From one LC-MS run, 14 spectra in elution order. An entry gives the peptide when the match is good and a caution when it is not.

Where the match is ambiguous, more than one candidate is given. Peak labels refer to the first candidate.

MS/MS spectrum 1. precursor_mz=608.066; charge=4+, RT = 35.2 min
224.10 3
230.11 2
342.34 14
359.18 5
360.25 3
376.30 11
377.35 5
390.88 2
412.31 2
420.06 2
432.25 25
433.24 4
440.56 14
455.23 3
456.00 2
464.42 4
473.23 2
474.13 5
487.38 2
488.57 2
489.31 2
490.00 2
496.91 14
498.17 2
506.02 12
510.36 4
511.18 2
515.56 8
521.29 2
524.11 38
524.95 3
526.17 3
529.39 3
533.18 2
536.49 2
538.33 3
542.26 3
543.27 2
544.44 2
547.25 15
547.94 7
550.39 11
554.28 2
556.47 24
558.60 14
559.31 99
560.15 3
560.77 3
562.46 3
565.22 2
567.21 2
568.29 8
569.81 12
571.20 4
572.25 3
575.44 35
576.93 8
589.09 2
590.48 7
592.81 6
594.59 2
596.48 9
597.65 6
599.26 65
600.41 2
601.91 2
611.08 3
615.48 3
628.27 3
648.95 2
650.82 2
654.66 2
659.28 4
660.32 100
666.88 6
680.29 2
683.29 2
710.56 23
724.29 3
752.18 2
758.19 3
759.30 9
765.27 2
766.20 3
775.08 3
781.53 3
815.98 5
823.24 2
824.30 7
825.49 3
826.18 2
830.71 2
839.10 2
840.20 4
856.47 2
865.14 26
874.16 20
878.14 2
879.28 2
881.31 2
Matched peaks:
y1 376.30
y2 489.31
y9++ 660.32
y9+++ 440.56
y10++ 710.56
y13++ 874.16
b2 432.25
b3 529.39
b5++ 342.34
b9++ 556.47
y13-H2O++ 865.14
b9-H2O++ 547.25
b2 13C 433.24
Ranked matches:
1. (+229.16)-SDPGPPTETPSQRPS(+79.97)PLK(+229.16) (tentative)
2. (+229.16)-SDPGPPTET(+79.97)PSQRPSPLK(+229.16) (doubtful)
3. (+229.16)-SDPGPPTETPS(+79.97)QRPSPLK(+229.16) (doubtful)
Organism: Homo sapiens

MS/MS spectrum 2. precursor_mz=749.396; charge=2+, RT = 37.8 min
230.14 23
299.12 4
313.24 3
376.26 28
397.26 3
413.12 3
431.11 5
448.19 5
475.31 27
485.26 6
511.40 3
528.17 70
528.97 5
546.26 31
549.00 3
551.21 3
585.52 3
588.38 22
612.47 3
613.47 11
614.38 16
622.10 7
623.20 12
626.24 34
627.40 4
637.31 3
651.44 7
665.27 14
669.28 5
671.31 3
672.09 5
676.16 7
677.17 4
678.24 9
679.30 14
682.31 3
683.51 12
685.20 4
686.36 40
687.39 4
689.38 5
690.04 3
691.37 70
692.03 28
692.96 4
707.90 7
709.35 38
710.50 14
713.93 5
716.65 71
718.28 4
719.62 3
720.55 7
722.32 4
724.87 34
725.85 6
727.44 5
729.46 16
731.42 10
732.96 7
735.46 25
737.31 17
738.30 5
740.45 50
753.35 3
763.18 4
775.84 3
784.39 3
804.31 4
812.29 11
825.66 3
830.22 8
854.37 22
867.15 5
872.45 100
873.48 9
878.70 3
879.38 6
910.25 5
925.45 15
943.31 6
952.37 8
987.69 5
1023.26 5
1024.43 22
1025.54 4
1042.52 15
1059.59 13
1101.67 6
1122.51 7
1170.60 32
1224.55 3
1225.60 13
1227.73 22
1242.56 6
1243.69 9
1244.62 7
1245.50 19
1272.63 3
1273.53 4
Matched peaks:
y1 376.26
y2 475.31
y3 588.38
y4 735.46
y5 872.45
y7 1101.67
b1 397.26
b3 626.24
b4 763.18
b5 910.25
b7 1122.51
b2-H3PO4 413.12
b3-H3PO4 528.17
b4-H3PO4 665.27
b5-H3PO4 812.29
b6-H3PO4 925.45
b7-H3PO4 1024.43
parent-H2O++ 740.45
b3 13C 627.40
y5 13C 873.48
b7-H3PO4 13C 1025.54
Ranked matches:
1. (+229.16)-S(+79.97)NDHFIVK(+229.16) (confident)
Organism: Homo sapiens

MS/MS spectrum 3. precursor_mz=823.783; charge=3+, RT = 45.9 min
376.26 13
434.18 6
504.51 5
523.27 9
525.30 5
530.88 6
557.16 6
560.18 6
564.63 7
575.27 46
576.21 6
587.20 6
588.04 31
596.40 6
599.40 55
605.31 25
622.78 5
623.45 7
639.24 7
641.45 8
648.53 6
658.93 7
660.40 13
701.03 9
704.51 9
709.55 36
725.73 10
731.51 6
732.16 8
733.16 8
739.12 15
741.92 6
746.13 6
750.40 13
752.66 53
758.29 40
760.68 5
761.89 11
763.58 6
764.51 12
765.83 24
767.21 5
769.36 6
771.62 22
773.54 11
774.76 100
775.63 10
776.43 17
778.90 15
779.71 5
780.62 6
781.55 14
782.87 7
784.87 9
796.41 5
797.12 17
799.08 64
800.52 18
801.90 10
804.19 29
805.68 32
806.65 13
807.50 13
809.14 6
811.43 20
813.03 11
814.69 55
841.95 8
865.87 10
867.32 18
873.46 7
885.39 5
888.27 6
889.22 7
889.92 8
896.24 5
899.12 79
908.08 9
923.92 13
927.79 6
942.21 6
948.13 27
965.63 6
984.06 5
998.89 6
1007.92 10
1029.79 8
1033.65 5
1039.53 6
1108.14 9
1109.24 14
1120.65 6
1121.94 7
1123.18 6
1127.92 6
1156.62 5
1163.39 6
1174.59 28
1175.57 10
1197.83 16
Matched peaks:
y1 376.26
y3 641.45
y5 867.32
y8 1174.59
y8++ 588.04
y12++ 948.13
y14+++ 704.51
b3 575.27
b7-H3PO4++ 599.40
b12-H3PO4++ 865.87
b10++ or b11-H3PO4++ 801.90
y12-H3PO4++ or y11++ 899.12
b3 13C 576.21
y8 13C 1175.57
Ranked matches:
1. (+229.16)-ETDPVK(+229.16)S(+79.97)PPLPEHQK(+229.16) (confident)
Organism: Homo sapiens

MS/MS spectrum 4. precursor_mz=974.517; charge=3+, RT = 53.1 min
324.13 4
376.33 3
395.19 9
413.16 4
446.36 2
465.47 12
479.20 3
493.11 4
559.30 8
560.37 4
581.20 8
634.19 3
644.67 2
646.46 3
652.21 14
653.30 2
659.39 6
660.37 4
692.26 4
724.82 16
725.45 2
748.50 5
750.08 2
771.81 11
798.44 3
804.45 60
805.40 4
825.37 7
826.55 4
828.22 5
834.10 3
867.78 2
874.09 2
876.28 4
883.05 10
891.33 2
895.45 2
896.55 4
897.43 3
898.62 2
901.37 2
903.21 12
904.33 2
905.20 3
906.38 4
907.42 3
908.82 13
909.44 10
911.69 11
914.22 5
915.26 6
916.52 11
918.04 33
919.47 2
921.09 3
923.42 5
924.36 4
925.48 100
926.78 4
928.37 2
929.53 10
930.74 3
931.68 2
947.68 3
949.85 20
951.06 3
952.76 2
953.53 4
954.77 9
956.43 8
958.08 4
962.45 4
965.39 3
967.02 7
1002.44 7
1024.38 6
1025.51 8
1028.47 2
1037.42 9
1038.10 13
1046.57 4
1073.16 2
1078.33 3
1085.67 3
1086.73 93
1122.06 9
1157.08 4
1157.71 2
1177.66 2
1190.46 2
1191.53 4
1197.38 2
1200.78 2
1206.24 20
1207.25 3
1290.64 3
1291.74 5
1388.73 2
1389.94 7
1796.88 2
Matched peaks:
y1 376.33
y4 929.53
y4++ 465.47
y9++ 883.05
y11++ 967.02
y12++ 1002.44
y13++ 1038.10
y14++ 1086.73
y14+++ 724.82
y15++ 1122.06
y17++ 1206.24
y17+++ 804.45
b16++ 906.38
y4-H2O 911.69
y9-H3PO4++ 834.10
y10-H2O++ 909.44
y12-H3PO4++ 953.53
y17-H3PO4++ 1157.08
b4-H3PO4 413.16
b4-H2O 493.11
b6-H3PO4 581.20
b7-H3PO4 652.21
b10-H3PO4 891.33
b10-H3PO4++ 446.36
y11-H3PO4++ or b9 918.04
b7-H3PO4 13C 653.30
Ranked matches:
1. (+42.01)-S(+79.97)ETAPAAPAAPAPAEK(+229.16)T(+79.97)PVK(+229.16)K(+229.16) (fairly confident)
2. (+42.01)-SET(+79.97)APAAPAAPAPAEK(+229.16)T(+79.97)PVK(+229.16)K(+229.16) (doubtful)
Organism: Homo sapiens

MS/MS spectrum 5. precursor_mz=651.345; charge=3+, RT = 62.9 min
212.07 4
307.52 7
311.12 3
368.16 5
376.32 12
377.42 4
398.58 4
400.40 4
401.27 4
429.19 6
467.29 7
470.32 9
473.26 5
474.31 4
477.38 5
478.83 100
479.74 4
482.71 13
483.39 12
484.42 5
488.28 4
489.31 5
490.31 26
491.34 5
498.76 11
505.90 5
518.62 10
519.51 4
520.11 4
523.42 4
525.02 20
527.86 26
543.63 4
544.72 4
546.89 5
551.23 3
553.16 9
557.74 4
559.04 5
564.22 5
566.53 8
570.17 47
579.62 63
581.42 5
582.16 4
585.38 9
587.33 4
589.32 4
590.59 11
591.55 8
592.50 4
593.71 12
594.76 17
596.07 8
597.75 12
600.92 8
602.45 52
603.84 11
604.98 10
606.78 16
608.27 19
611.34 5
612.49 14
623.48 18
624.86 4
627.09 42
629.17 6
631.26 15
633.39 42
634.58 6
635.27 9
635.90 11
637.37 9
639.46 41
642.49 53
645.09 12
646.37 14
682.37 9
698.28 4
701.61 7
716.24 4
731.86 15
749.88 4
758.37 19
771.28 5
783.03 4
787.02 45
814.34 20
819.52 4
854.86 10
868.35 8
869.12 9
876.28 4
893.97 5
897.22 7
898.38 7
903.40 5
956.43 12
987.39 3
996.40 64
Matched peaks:
y1 376.32
y2 490.31
y3 589.32
y4 646.37
y7 956.43
y7++ 478.83
y9++ 585.38
b6 897.22
b7 996.40
b11++ 682.37
b12++ 731.86
b7-H3PO4 898.38
b11-H3PO4++ 633.39
b7++ or b8-H3PO4++ 498.76
y1 13C 377.42
y2 13C 491.34
Ranked matches:
1. (+229.16)-SGS(+79.97)LENVPNVGVNK(+229.16) (leaning)
2. (+229.16)-S(+79.97)GSLENVPNVGVNK(+229.16) (doubtful)
Organism: Homo sapiens

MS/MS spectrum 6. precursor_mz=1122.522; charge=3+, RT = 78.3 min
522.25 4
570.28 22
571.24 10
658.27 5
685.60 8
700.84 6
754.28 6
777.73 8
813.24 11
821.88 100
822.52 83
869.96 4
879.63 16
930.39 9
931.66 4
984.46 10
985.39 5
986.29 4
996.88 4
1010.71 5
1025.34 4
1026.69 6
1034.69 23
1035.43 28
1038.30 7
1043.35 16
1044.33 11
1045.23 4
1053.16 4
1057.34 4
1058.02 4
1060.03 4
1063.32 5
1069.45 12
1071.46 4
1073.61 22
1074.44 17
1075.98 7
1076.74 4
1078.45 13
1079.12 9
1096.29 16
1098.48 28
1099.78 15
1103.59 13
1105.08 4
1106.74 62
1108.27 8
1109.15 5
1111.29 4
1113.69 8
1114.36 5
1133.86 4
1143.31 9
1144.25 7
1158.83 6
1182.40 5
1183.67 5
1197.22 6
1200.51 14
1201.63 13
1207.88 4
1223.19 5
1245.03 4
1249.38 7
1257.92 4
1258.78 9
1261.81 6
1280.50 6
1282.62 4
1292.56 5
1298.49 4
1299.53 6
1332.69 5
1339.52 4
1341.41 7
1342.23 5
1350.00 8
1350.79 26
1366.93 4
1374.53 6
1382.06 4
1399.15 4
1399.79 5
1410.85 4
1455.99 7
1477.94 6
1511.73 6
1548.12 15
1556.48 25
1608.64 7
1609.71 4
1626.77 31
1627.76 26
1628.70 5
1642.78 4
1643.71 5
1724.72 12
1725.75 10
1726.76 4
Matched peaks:
y4 570.28
y9 1043.35
y13 1642.78
y13++ 821.88
y17++ 1034.69
b8 1298.49
b6-H3PO4 984.46
b7-H3PO4 1071.46
b8-H3PO4 1200.51
b8-H2O 1280.50
b12-H3PO4++ or y13-H2O++ 813.24
y4 13C 571.24
b6-H3PO4 13C 985.39
y9 13C 1044.33
b8-H3PO4 13C 1201.63
y13 13C 1643.71
Ranked matches:
1. (+229.16)-EYYS(+79.97)TESEPLTNGGQK(+229.16)PSSSDTFFR (tentative)
2. (+229.16)-EYYSTES(+79.97)EPLTNGGQK(+229.16)PSSSDTFFR (doubtful)
3. (+229.16)-EYYST(+79.97)ESEPLTNGGQK(+229.16)PSSSDTFFR (doubtful)
4. (+229.16)-EYYSTESEPLT(+79.97)NGGQK(+229.16)PSSSDTFFR (doubtful)
Organism: Homo sapiens

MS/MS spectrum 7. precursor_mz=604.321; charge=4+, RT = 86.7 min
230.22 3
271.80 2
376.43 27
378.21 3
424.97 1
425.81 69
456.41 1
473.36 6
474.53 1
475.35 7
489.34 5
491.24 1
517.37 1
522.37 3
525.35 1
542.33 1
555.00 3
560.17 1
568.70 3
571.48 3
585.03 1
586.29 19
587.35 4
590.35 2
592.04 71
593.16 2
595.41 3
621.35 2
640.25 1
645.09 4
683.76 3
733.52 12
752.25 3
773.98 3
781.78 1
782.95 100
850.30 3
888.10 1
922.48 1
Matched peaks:
y1 376.43
y2 473.36
y5 850.30
y5++ 425.81
y6++ 475.35
b9++ 683.76
b10++ 733.52
b11++ 782.95
b11-H2O++ 773.98
y2 13C 474.53
Ranked matches:
1. (+229.16)-RS(+79.97)PQQTVPYVVPLS(+79.97)PK(+229.16) (tentative)
2. (+229.16)-RSPQQTVPY(+79.97)VVPLS(+79.97)PK(+229.16) (doubtful)
3. (+229.16)-RSPQQT(+79.97)VPYVVPLS(+79.97)PK(+229.16) (doubtful)
Organism: Homo sapiens

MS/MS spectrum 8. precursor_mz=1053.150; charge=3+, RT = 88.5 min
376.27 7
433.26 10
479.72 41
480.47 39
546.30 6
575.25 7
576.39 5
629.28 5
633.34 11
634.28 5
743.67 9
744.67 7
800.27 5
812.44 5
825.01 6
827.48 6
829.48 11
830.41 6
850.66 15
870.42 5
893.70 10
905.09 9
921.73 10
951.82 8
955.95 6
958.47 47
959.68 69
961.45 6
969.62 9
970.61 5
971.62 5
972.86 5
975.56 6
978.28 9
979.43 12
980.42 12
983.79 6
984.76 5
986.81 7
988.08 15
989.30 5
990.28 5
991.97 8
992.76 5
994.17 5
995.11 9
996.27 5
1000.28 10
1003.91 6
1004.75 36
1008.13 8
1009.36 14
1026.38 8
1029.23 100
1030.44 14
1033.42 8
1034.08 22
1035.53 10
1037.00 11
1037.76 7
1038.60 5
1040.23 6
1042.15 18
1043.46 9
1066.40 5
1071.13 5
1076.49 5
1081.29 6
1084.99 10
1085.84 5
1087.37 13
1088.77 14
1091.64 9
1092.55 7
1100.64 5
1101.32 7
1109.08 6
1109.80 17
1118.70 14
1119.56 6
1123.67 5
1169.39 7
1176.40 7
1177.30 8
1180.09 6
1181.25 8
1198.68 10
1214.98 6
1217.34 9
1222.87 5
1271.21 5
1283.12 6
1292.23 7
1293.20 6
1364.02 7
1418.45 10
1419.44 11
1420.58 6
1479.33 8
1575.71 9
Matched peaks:
y1 376.27
y2 433.26
y3 546.30
y4 633.34
y7 958.47
y7++ 479.72
y8 1087.37
y12++ 743.67
y14++ 870.42
y21++ 1292.23
b3 575.25
b5 800.27
b8 1176.40
b10 1418.45
b15++ 979.43
b7-H2O 1029.23
b17-H2O++ 1091.64
y4 13C 634.28
Ranked matches:
1. (+229.16)-EESPQC(+57.02)SENQSS(+79.97)PMGLEPPMSLGK(+229.16) (leaning)
2. (+229.16)-EESPQC(+57.02)SENQS(+79.97)SPMGLEPPMSLGK(+229.16) (doubtful)
Organism: Homo sapiens

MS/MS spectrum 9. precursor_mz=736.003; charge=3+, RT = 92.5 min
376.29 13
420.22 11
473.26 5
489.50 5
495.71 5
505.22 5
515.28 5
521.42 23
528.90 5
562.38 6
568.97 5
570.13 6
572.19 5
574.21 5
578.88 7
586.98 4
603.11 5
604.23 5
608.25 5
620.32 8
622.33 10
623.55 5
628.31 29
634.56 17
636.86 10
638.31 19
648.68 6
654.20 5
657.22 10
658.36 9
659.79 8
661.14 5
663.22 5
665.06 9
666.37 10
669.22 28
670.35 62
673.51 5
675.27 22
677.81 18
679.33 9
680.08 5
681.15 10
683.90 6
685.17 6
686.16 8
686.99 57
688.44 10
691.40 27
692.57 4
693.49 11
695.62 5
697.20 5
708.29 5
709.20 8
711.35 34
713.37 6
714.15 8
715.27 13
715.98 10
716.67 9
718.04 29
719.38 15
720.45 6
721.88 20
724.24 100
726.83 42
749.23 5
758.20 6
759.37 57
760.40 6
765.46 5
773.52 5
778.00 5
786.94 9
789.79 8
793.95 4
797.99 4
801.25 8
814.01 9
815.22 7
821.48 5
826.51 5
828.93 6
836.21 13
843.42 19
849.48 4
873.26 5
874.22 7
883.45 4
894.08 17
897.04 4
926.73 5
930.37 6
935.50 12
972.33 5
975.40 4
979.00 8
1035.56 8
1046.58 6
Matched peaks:
y4 420.22
y5 521.42
y8 836.21
y13++ 724.24
y14++ 789.79
b3 515.28
b4 628.31
b5 759.37
b12++ 786.94
b13++ 843.42
b10-H3PO4++ 636.86
b15-H2O++ 935.50
b14++ or y16-H2O++ 894.08
b5 13C 760.40
Ranked matches:
1. (+229.16)-DGLLMPS(+79.97)MSESDLTTSGR (tentative)
2. (+229.16)-DGLLMPSMS(+79.97)ESDLTTSGR (tentative)
Organism: Homo sapiens

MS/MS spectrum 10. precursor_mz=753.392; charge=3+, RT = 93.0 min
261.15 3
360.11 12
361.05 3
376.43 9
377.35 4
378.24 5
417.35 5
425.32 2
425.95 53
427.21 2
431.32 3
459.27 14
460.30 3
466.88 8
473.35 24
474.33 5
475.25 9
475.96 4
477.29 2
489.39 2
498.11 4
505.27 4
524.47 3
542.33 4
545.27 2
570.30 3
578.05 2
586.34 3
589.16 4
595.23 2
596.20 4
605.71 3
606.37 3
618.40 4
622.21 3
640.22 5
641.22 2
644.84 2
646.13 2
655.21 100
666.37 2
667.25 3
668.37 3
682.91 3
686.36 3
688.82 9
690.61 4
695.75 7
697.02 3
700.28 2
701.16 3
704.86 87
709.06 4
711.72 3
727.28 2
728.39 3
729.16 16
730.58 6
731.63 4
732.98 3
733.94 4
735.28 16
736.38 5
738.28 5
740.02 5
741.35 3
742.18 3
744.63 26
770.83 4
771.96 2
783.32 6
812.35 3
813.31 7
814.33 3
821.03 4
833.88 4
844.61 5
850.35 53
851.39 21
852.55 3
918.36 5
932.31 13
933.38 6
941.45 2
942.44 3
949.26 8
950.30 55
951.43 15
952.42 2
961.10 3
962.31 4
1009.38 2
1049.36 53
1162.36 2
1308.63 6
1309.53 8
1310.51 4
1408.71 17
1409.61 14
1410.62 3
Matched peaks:
y1 376.43
y2 473.35
y3 640.22
y5 850.35
y5++ 425.95
y9 1308.63
b6 950.30
b9 1309.53
b10 1408.71
y3-H3PO4 542.33
y4-H2O 735.28
b11-H2O++ 744.63
b7-H3PO4++ or y6++ 475.25
b9++ or y9++ 655.21
b10++ or y10++ 704.86
b6-H2O or y6-NH3 932.31
y2 13C 474.33
y3 13C 641.22
b6 13C 951.43
b9 13C 1310.51
b10 13C 1409.61
Ranked matches:
1. (+229.16)-S(+79.97)PQQTVPYVVPLS(+79.97)PK(+229.16) (fairly confident)
2. (+229.16)-SPQQTVPY(+79.97)VVPLS(+79.97)PK(+229.16) (doubtful)
Organism: Homo sapiens

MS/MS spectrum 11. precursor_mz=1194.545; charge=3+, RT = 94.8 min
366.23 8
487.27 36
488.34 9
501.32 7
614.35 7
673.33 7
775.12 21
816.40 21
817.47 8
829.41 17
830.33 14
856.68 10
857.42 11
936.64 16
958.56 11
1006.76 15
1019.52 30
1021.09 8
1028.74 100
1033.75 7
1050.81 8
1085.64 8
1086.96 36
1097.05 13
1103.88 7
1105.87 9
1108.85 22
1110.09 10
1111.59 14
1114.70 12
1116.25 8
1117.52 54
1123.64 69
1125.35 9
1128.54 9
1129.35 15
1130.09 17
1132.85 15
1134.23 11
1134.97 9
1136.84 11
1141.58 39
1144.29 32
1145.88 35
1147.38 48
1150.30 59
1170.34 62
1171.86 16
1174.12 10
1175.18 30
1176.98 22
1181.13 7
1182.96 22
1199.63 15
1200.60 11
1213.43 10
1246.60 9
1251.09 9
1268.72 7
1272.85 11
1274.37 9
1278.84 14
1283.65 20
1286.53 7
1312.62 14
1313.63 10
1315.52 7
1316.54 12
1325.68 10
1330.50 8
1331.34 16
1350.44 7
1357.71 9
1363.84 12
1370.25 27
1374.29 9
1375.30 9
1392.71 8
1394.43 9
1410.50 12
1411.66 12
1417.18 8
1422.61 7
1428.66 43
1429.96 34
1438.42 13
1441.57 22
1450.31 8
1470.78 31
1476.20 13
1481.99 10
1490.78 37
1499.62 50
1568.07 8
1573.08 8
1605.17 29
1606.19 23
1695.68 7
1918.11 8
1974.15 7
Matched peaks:
y5 487.27
y12 1274.37
y14 1428.66
y23++ 1312.62
y26++ 1441.57
b3 501.32
b4 614.35
b6 816.40
b8 958.56
b13++ 775.12
b14++ 856.68
b15++ 936.64
b23++ 1363.84
b17-H3PO4++ 1028.74
b19-H3PO4++ 1105.87
b20-H3PO4++ 1134.23
b20-H2O++ 1174.12
b26-H3PO4++ 1499.62
a11 1268.72
b20++ or y21-H2O++ 1182.96
y5 13C 488.34
b6 13C 817.47
Ranked matches:
1. (+229.16)-TVAISDAAQLPHDYC(+57.02)TT(+79.97)PGGTLFSTT(+79.97)PGGTR (tentative)
2. (+229.16)-TVAISDAAQLPHDYC(+57.02)TT(+79.97)PGGTLFS(+79.97)TTPGGTR (doubtful)
3. (+229.16)-TVAISDAAQLPHDYC(+57.02)T(+79.97)TPGGTLFSTT(+79.97)PGGTR (doubtful)
4. (+229.16)-TVAISDAAQLPHDYC(+57.02)TT(+79.97)PGGTLFST(+79.97)TPGGTR (doubtful)
Organism: Homo sapiens

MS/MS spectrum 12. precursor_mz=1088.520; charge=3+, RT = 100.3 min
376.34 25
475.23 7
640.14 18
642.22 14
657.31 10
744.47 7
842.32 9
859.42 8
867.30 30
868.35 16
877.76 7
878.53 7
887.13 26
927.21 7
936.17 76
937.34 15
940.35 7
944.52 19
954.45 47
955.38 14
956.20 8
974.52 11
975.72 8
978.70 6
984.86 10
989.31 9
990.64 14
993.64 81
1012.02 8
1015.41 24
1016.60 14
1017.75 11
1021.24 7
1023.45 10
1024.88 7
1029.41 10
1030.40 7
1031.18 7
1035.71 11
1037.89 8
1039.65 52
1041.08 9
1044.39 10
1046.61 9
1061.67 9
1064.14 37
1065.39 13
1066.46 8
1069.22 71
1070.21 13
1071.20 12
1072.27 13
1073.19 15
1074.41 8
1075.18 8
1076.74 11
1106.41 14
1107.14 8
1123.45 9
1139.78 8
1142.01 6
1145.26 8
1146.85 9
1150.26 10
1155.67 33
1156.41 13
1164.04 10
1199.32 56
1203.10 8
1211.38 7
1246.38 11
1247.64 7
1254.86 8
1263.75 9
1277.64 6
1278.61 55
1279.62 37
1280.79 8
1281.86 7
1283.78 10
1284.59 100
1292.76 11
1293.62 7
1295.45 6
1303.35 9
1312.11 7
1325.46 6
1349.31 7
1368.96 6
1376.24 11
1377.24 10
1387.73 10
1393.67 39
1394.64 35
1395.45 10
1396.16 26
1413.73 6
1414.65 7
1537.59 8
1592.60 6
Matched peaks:
y1 376.34
y2 475.23
y3 642.22
y5 842.32
y10 1414.65
y14++ 936.17
y15++ 993.64
y17++ 1107.14
y18++ 1155.67
y19++ 1199.32
b5 867.30
b6 954.45
b9 1278.61
b16++ 1039.65
y5-H3PO4 744.47
y6-H3PO4 859.42
y6-NH3 940.35
y7-H3PO4 974.52
y15-H3PO4++ 944.52
y16-H2O++ 1041.08
y19-H3PO4++ 1150.26
y14-H3PO4++ or y13++ 887.13
b10 or y22++ 1393.67
b5 13C 868.35
b6 13C 955.38
b9 13C 1279.62
Ranked matches:
1. (+229.16)-FTNFQSPNIDPTEENDLDDSLS(+79.97)VK(+229.16) (fairly confident)
2. (+229.16)-FTNFQSPNIDPTEENDLDDS(+79.97)LSVK(+229.16) (doubtful)
Organism: Homo sapiens

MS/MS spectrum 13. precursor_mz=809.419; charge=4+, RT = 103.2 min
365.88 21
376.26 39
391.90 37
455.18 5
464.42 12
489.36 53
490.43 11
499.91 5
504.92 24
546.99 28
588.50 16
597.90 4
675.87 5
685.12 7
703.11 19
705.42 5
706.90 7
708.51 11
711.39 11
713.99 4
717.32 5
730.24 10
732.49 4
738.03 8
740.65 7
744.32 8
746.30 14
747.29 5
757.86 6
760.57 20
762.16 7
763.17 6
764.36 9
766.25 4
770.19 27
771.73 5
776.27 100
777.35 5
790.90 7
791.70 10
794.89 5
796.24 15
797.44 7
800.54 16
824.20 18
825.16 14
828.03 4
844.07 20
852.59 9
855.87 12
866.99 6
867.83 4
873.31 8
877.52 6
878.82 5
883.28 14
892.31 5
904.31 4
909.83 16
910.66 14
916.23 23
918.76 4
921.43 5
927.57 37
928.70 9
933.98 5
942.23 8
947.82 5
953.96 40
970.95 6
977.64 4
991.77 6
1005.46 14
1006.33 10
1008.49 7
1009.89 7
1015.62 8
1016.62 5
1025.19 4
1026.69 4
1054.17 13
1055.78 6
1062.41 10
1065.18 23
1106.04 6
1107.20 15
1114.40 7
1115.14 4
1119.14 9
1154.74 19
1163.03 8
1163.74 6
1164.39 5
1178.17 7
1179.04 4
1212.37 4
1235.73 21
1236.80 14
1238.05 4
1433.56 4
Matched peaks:
y1 376.26
y2 489.36
y3 588.50
y6 927.57
y6++ 464.42
y14++ 790.90
b18++ 1062.41
b19++ 1119.14
b20++ 1154.74
y10-H2O 1235.73
y2 13C 490.43
y6 13C 928.70
Ranked matches:
1. (+229.16)-EEVLSES(+79.97)EAENQQAGAAALAPEIVIK(+229.16) (tentative)
2. (+229.16)-EEVLS(+79.97)ESEAENQQAGAAALAPEIVIK(+229.16) (tentative)
Organism: Homo sapiens

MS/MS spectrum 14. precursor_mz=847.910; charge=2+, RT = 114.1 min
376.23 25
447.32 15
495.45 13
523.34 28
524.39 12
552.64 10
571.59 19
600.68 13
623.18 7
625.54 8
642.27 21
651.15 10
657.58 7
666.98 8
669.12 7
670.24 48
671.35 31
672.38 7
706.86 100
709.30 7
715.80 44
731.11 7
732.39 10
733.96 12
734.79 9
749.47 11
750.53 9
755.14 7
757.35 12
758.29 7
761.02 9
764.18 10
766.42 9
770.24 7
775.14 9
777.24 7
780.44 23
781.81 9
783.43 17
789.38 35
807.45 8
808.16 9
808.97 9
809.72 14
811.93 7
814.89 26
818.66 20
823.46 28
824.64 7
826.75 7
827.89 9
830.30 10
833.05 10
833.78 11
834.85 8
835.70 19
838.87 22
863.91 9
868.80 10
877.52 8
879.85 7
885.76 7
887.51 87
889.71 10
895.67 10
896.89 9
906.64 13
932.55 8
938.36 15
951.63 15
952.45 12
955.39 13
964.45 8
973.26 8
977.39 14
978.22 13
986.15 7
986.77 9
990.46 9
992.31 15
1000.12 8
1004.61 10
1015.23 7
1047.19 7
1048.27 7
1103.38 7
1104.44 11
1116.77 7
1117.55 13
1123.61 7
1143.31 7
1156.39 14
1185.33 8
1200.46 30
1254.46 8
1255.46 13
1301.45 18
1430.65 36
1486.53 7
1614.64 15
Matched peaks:
y5 642.27
y6 757.35
b3 623.18
b6 938.36
b8 1200.46
b9 1301.45
b10 1430.65
y11-H3PO4 1254.46
b7-H3PO4 955.39
parent-H2O++ 838.87
y6 13C 758.29
Ranked matches:
1. (+229.16)-LIS(+79.97)SVEDFTEFV (tentative)
2. (+229.16)-LISS(+79.97)VEDFTEFV (doubtful)
Organism: Homo sapiens

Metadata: The sample was prepared from Homo sapiens. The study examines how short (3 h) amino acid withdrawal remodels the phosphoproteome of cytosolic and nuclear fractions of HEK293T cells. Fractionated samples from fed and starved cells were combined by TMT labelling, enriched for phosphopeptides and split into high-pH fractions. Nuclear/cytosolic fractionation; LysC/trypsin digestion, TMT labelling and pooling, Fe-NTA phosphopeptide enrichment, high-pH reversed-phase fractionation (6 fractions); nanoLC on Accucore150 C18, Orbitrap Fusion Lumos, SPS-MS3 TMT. Experimental condition: strain: HEK293T; material: cells; extract: phosphopeptide enrichment (Fe-NTA); fraction: 5. The digestion used trypsin. Mass spectrometer: Orbitrap Fusion Lumos. Fragmentation method: CID. Fragment tolerance: 0.5 m/z.